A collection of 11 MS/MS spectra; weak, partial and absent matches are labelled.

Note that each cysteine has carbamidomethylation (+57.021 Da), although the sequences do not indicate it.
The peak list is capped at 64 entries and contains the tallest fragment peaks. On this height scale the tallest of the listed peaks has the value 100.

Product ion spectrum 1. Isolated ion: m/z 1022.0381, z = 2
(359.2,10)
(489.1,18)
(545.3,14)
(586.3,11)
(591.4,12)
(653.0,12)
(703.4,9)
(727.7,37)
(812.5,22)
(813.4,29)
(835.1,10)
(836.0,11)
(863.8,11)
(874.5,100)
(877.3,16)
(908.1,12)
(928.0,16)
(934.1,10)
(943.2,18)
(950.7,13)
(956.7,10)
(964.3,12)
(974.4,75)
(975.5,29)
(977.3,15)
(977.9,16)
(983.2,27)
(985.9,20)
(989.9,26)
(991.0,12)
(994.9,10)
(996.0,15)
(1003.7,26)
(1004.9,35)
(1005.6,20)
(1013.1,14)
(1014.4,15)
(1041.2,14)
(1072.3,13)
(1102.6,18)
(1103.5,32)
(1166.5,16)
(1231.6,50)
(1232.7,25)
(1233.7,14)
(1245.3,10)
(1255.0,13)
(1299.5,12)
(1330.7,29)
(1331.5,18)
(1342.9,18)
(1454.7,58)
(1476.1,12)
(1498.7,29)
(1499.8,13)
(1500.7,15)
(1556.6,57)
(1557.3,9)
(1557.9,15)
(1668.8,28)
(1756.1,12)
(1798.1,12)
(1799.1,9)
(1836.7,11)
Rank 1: LNM(+15.99)IGPAVEQPQYNLLAR
Match probability: 0.99
PTMs: oxidation on M3 | Chemical formula: C90H147N25O27S | Calculated mass: 2042.0619 Da | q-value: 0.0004
Fragment ions: {"y3": 359.2, "b5": 545.3, "y5": 586.3, "b8": 812.5, "y15²⁺": 835.1, "y7": 877.3, "y8": 974.4, "y8 13C": 975.5, "prec-H2O²⁺": 1013.1, "y9": 1102.6, "b11": 1166.5, "y10": 1231.6, "y10 13C": 1232.7, "y11": 1330.7, "y11 13C": 1331.5, "y13": 1498.7, "y13 13C": 1499.8, "y15": 1668.8}

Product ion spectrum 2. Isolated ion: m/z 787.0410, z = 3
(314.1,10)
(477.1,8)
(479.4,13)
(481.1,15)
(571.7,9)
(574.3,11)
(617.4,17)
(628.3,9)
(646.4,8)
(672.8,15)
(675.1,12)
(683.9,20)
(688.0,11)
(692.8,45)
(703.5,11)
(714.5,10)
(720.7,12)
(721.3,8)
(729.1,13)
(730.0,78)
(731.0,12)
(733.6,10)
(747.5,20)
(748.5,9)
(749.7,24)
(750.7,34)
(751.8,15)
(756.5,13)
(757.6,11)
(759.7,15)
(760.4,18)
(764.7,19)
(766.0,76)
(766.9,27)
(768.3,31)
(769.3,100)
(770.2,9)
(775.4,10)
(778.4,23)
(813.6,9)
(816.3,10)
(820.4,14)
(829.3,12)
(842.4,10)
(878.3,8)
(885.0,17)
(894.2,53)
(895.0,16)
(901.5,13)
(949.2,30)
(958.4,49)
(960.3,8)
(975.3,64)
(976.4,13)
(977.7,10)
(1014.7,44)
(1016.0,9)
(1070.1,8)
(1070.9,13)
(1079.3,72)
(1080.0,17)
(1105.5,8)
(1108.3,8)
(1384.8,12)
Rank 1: TTELQEQAPEKEPMTQDQQK
Match probability: 0.99
PTMs: none | Chemical formula: C97H159N27O39S | Calculated mass: 2358.1009 Da | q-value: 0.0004
Fragment ions: {"b3-H2O": 314.1, "b11²⁺ or y5-H2O": 628.3, "y5": 646.4, "b12-H2O²⁺": 683.9, "b12²⁺": 692.8, "y12²⁺": 730.0, "y6": 747.5, "y6 13C": 748.5, "y13-H2O²⁺": 756.5, "y14²⁺": 829.3, "y7": 878.3, "y15²⁺": 894.2, "b8": 901.5, "y16²⁺": 958.4, "y8": 975.3, "y8 13C": 976.4, "y17²⁺": 1014.7, "y18-H2O²⁺": 1070.1, "y18²⁺": 1079.3, "b12": 1384.8}

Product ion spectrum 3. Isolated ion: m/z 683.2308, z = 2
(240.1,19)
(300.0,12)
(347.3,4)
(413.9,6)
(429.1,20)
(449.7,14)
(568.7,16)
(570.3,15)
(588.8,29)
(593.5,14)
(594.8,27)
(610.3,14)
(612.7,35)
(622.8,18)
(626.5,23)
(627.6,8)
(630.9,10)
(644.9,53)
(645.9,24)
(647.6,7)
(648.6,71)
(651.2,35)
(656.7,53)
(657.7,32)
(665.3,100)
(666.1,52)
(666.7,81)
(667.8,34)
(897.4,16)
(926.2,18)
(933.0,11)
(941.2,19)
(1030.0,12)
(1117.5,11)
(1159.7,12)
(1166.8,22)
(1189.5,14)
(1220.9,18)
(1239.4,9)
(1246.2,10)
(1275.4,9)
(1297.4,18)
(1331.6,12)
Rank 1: unidentified

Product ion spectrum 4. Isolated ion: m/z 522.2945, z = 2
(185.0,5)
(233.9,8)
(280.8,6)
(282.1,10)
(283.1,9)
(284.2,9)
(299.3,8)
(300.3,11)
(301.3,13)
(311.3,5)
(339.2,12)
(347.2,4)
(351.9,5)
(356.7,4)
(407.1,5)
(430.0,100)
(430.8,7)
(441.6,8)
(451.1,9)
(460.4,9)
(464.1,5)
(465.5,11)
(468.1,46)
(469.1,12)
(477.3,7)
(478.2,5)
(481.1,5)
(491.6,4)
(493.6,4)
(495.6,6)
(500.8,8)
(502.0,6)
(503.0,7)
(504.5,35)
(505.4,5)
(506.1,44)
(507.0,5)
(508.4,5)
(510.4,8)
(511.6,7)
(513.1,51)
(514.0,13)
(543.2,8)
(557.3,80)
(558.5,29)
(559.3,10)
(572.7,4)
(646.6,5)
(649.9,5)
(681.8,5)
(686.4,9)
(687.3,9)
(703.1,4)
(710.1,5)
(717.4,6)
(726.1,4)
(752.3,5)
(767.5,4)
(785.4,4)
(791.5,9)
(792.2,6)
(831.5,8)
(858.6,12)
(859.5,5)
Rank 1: no peptide assigned

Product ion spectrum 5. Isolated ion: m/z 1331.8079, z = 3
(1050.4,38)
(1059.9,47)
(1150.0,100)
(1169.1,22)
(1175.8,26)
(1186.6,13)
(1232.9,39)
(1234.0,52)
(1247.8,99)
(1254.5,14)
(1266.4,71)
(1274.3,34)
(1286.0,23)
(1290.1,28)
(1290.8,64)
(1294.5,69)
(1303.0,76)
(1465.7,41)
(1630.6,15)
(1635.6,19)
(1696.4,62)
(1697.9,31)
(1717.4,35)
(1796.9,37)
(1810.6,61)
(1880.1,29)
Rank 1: unknown

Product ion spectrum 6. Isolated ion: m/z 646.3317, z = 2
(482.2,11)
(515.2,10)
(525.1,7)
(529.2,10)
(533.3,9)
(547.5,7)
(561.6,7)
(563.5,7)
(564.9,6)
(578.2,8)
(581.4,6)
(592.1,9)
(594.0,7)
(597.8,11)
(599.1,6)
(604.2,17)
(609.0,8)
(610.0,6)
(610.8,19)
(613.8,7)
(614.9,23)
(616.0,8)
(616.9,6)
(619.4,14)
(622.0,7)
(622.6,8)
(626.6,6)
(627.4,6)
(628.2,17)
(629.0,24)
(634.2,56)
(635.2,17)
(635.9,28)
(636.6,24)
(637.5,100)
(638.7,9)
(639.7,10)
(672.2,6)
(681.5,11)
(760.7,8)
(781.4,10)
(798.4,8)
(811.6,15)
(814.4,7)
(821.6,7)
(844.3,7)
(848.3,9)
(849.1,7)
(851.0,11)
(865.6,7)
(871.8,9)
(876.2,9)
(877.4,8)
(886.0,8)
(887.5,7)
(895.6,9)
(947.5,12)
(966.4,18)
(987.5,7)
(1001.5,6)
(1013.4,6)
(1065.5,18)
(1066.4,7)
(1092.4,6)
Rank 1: ILVANTAMDTDK
Match probability: 0.80
Fragment ions: {"y10²⁺": 533.3, "prec-H2O²⁺": 637.5, "y7": 781.4, "b8": 814.4, "y8": 895.6, "y9": 966.4, "b10-NH3": 1013.4, "y10": 1065.5, "y10 13C": 1066.4}

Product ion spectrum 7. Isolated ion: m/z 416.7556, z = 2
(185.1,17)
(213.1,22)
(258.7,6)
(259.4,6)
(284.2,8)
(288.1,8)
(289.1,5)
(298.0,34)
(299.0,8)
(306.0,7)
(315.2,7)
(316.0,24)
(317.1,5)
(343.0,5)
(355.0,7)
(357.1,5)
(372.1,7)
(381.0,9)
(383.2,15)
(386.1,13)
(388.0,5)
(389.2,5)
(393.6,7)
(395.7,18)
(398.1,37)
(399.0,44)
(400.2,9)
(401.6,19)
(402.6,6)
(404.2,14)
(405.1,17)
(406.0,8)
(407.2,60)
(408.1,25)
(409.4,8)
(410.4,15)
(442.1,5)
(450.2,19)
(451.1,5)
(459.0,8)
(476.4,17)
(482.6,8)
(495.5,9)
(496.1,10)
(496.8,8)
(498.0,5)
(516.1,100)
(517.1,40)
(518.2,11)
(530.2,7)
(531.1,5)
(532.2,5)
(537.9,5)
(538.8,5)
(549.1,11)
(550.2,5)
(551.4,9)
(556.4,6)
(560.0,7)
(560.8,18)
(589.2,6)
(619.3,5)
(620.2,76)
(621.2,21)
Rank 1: VLAVFQR
Match probability: 0.25
Fragment ions: {"a2": 185.1, "b2": 213.1, "b3": 284.2, "b4": 383.2, "y3": 450.2, "y3 13C": 451.1, "b5": 530.2, "y4": 549.1, "y4 13C": 550.2, "y5": 620.2, "y5 13C": 621.2}

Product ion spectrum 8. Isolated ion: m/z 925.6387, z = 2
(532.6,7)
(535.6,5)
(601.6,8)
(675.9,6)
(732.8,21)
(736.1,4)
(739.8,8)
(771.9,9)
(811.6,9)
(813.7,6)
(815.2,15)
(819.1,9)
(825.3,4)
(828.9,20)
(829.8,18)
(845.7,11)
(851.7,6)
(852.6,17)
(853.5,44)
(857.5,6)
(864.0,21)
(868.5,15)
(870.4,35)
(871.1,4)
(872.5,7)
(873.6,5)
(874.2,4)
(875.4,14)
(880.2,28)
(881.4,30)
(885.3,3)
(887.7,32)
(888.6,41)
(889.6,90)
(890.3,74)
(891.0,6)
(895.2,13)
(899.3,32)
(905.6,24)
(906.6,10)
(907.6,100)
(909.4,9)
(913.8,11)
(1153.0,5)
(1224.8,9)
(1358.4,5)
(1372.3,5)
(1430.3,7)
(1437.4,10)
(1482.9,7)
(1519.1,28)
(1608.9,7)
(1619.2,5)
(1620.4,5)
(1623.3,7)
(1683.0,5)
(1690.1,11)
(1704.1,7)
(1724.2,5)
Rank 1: no peptide assigned

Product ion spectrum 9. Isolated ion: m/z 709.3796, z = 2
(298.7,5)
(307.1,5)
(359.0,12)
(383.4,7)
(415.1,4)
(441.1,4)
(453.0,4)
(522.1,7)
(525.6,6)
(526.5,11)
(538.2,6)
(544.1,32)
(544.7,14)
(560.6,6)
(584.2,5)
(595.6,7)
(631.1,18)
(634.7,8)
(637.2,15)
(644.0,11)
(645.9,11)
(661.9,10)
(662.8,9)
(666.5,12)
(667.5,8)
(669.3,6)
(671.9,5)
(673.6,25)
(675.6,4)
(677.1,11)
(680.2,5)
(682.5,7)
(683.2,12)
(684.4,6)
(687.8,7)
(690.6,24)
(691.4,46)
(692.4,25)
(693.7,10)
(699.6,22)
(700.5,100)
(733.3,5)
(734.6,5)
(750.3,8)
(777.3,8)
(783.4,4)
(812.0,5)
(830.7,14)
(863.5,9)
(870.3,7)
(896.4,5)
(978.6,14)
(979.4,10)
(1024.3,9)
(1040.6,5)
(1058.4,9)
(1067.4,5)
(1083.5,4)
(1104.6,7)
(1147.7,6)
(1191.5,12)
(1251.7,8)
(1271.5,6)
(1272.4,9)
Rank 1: QVVLDLQGETSTK
Match probability: 0.60
Fragment ions: {"b5-NH3": 538.2, "prec-H2O²⁺": 700.5, "y7-NH3": 733.3, "y7": 750.3, "y8": 863.5, "y9": 978.6, "b10": 1083.5}

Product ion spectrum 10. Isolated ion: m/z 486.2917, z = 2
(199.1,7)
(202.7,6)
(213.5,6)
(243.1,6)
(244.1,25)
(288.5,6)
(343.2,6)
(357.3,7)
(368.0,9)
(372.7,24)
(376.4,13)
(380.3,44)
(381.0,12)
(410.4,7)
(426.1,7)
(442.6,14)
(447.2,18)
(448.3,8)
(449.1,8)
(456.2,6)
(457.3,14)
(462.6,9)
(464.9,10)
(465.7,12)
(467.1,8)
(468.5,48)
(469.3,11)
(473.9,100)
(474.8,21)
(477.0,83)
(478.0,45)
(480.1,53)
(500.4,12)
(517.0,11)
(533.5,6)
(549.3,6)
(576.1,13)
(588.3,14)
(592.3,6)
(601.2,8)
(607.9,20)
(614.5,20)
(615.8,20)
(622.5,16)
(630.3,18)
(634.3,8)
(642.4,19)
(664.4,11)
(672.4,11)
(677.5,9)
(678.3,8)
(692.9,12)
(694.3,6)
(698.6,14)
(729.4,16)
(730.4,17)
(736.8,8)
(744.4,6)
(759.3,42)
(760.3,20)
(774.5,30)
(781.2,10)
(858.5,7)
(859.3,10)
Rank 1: unassigned

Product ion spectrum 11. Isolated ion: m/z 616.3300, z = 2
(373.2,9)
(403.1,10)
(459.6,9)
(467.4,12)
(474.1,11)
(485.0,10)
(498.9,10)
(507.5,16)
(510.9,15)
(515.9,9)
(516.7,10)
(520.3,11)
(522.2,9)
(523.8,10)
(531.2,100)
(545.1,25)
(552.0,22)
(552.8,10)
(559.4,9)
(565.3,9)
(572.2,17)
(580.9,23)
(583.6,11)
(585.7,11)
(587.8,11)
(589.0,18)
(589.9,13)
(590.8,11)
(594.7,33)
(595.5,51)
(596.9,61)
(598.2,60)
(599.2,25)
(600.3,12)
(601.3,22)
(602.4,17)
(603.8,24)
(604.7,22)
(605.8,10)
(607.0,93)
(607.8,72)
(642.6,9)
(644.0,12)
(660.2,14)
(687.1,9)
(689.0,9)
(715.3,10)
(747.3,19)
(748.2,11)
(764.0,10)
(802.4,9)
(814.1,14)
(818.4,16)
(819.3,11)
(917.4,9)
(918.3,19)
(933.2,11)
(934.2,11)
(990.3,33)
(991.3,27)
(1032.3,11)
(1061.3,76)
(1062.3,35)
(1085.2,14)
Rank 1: LSEELEKQQK
Match probability: 0.65
Fragment ions: {"y3": 403.1, "y4": 531.2, "b5": 572.2, "prec-H2O²⁺": 607.0, "y5": 660.2}

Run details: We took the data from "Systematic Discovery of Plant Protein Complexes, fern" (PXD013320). Organism of origin: Ceratopteris richardii. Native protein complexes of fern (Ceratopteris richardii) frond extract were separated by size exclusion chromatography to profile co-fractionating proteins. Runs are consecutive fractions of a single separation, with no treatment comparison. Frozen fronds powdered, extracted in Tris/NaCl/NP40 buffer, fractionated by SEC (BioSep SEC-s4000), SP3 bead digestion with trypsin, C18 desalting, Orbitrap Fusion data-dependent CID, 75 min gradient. For digestion, trypsin was used. Spectra were acquired on Orbitrap Fusion. MS2 resolution: low (0.5 m/z tolerance).